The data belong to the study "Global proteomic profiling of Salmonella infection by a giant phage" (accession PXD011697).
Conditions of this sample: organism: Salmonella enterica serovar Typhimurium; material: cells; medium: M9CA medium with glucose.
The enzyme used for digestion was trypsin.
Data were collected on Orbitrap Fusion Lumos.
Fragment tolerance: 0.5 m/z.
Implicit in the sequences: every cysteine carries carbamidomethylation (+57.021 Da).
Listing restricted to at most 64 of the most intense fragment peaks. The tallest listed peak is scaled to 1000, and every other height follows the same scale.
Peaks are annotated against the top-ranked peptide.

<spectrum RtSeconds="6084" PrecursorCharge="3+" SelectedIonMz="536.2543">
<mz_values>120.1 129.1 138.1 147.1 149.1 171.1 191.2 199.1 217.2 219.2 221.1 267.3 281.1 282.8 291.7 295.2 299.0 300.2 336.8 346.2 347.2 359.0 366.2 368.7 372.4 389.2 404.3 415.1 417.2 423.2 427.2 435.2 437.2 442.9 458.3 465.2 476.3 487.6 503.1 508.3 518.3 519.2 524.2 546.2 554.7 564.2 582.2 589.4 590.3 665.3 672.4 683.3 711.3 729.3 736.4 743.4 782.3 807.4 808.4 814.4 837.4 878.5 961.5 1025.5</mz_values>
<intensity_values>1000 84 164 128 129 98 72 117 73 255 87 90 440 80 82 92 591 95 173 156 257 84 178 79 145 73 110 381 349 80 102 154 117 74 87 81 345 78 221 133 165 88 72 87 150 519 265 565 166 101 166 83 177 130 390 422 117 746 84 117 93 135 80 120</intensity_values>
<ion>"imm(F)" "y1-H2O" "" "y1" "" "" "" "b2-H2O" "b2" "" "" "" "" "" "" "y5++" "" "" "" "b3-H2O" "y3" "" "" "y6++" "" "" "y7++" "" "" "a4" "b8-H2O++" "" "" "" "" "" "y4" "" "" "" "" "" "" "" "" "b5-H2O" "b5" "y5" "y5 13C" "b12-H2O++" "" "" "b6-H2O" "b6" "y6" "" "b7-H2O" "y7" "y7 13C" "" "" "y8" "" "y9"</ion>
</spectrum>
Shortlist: {"ESFSMFAAM[Oxidation]LESLK": "99%"}
Modified residues: oxidation on M9 | Error: -0.5 ppm | Cleavages seen: 9 of 13 | Precursor neutral mass: 1605.741 Da | Residues the ladder does not order: E1-S2, F3-M5, S12-L13